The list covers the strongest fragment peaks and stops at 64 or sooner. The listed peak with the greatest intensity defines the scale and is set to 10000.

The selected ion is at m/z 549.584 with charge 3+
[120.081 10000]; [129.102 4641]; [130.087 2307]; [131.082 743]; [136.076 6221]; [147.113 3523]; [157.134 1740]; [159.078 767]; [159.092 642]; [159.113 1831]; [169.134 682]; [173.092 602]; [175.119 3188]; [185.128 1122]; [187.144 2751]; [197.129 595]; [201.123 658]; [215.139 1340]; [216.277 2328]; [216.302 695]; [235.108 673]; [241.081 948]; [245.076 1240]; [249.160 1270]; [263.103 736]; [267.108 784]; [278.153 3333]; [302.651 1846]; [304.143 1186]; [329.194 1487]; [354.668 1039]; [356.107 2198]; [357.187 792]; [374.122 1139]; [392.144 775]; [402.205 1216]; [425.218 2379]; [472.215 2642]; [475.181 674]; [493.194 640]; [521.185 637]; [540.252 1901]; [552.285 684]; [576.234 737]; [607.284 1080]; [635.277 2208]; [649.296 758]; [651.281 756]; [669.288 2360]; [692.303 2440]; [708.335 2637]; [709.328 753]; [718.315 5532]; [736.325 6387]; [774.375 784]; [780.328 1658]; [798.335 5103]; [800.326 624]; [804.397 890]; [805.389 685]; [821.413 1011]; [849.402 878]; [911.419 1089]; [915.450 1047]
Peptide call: AERDYTIEEDFMK, probability 99%
Modifications: none
Elemental formula: C71H107N17O26S
Theoretical neutral mass: 1645.7294 Da
Share of listed intensity explained: 66%
Species: Echinococcus multilocularis
Order not fixed by the main ion series: A1-R3
Fragment matches:
120.081: F immonium
736.325: b6
136.076: Y immonium
718.315: b6-H2O
798.335: y6
129.102: y1-H2O
147.113: y1
278.153: y2
187.144: int TI-CO
472.215: b4
425.218: y3
669.288: y5
130.087: y1-NH3
635.277: b5
540.252: y4
780.328: y6-H2O
329.194: a3
215.139: int TI
245.076: int ED
911.419: y7
607.284: a5
821.413: a7
849.402: b7
357.187: b3
392.144: int EDF
651.281: y5-H2O
263.103: int DF
235.108: int DF-CO
521.185: int EEDF
173.092: a2
197.129: int TI-H2O

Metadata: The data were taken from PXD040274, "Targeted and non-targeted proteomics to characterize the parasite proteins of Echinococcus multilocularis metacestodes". The sample derives from Echinococcus multilocularis. The protease used was trypsin. Peptide fragmentation: HCD.